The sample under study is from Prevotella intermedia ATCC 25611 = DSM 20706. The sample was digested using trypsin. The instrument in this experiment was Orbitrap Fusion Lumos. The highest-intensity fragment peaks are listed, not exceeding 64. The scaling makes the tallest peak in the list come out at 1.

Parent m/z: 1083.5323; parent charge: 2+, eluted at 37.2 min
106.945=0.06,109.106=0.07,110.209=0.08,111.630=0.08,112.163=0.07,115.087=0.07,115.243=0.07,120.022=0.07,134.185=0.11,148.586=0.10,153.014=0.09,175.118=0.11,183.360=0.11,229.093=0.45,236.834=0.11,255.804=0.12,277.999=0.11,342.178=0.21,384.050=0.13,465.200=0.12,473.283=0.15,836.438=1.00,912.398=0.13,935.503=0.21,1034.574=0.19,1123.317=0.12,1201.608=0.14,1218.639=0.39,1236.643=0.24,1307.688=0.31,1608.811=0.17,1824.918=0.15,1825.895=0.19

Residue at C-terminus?
Arginine [R].

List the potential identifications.
NNLSESDVAW[+15.9949]VVPHEANLR - 0.90

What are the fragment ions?
175.12 y1; 229.09 b2; 342.18 b3; 473.28 y4; 836.44 y7; 912.40 b9-H2O; 935.50 y8; 1034.57 y9; 1218.64 y10-H2O; 1236.64 y10; 1307.69 y11; 1608.81 y14

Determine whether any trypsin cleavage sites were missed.
The peptide contains none.

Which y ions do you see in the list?
y1, y4, y7, y8, y9, y10, y11 and y14.